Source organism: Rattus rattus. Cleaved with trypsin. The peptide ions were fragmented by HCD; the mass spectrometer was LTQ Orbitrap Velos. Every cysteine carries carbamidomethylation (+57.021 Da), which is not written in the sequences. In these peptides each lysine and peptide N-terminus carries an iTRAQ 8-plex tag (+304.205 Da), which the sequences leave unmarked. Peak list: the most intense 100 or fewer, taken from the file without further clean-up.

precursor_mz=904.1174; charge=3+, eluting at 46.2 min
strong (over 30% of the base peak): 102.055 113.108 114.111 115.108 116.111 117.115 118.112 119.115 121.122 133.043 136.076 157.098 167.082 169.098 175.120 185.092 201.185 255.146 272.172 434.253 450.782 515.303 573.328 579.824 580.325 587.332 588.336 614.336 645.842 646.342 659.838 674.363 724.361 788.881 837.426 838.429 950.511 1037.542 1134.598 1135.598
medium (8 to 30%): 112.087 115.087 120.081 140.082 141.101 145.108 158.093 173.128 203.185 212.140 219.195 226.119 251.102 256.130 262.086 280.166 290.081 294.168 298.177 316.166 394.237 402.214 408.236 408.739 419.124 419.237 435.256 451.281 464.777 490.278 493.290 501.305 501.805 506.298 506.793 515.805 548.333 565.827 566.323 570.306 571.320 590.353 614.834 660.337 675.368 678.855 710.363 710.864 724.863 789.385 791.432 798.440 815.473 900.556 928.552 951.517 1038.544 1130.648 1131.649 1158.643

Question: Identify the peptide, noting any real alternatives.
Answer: ERPQLTECEEPSIYSPAFPR
Match probability: 0.99

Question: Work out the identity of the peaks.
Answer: 102.055 -> immonium E; 112.087 -> immonium R-NH3; 113.108 -> reporter ion; 114.111 -> reporter ion; 115.108 -> reporter ion; 116.111 -> reporter ion; 117.115 -> reporter ion; 118.112 -> reporter ion; 119.115 -> reporter ion; 121.122 -> reporter ion; 133.043 -> immonium C(cam); 136.076 -> immonium Y; 141.101 -> int. PA-CO; 157.098 -> int. PS-CO; 158.093 -> y1-NH3; 167.082 -> int. PS-H2O; 169.098 -> int. PA; 175.120 -> y1; 185.092 -> int. PS; 226.119 -> int. PQ; 251.102 -> int. YS; 255.146 -> y2-NH3; 256.130 -> int. SPA; 262.086 -> int. EC-CO; 272.172 -> y2; 280.166 -> int. PSI-H2O; 290.081 -> int. EC; 294.168 -> y5(2+); 298.177 -> int. PSI; 316.166 -> int. PAF; 402.214 -> y3-NH3; 408.236 -> b4(2+); 408.739 -> b4(2+) 13C; 419.124 -> int. ECE; 419.237 -> y3; 434.253 -> b1; 435.256 -> b1 13C; 464.777 -> b5(2+); 490.278 -> y4; 506.298 -> b6-H2O(2+); 506.793 -> b6-NH3(2+); 515.303 -> b6(2+); 515.805 -> b6(2+) 13C; 570.306 -> y5-NH3; 571.320 -> b7-NH3(2+); 573.328 -> b2-NH3; 579.824 -> b7(2+); 580.325 -> b7(2+) 13C; 587.332 -> y5; 588.336 -> y5 13C; 590.353 -> b2; 659.838 -> b8(2+); 660.337 -> b8(2+) 13C; 674.363 -> y6; 675.368 -> y6 13C; 724.361 -> b9(2+); 724.863 -> b9(2+) 13C; 788.881 -> b10(2+); 789.385 -> b10(2+) 13C; 798.440 -> b4-NH3; 815.473 -> b4; 837.426 -> y7; 838.429 -> y7 13C; 900.556 -> a5; 928.552 -> b5; 950.511 -> y8; 951.517 -> y8 13C; 1037.542 -> y9; 1038.544 -> y9 13C; 1130.648 -> a7; 1131.649 -> a7 13C; 1134.598 -> y10; 1135.598 -> y10 13C; 1158.643 -> b7

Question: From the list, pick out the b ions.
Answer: b1, b2, b4, b5, b6, b7, b8, b9 and b10.

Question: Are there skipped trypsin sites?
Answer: No missed cleavages.